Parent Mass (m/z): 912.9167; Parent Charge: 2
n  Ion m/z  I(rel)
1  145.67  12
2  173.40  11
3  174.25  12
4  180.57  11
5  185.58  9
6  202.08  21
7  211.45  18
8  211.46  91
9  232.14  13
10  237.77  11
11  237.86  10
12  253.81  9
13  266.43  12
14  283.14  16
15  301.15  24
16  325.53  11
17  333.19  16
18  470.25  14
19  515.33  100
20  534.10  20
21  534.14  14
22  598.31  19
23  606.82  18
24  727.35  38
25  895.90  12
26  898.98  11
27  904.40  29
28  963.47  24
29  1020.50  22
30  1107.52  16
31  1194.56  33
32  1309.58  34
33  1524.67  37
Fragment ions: 232.14: y2+ +GR | 333.19: y3+ +T | 470.25: y4+ +H | 598.31: y5+ +Q | 727.35: y6+ +E | 963.47: y8+ +HV | 1020.50: y9+ +G | 1107.52: y10+ +S | 1194.56: y11+ +S | 1309.58: y12+ +D | 1524.67: y14+ +SQ | 202.08: b2+ +NS | 301.15: b3+ +V | 283.14: b3-H2O+ | 904.40: parent-NH3++
Best candidate: NSVSQDSSGHVEQHTGR
How sure: 99%
PTMs: none
Elemental formula: C71H113N27O30
Calculated mass: 1823.8147 Da
Precursor error: +2.3 ppm
Explained intensity: 48%
Bond coverage: 12 of 16
From protein: Proliferation marker protein Ki-67 (Mki67, E9PVX6)
Order taken from the database: N1-S2, S4-Q5, H10-V11, G16-R17

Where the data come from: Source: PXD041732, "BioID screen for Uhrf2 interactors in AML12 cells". The specimen is from Mus musculus. Experimental condition: strain: AML12; material: hepatocyte cell line cells; genotype: doxycycline-inducible Uhrf2-BioID; treatment: doxycycline + MG-132; dose: doxycycline 10 ug/ml, MG-132 5 uM; medium: DMEM, 10% FBS, 1% penicillin/streptomycin, 50 uM biotin; extract: streptavidin pull-down of biotinylated proteins. Peptides were generated by digestion with trypsin. Mass spectrometer: Q Exactive HF.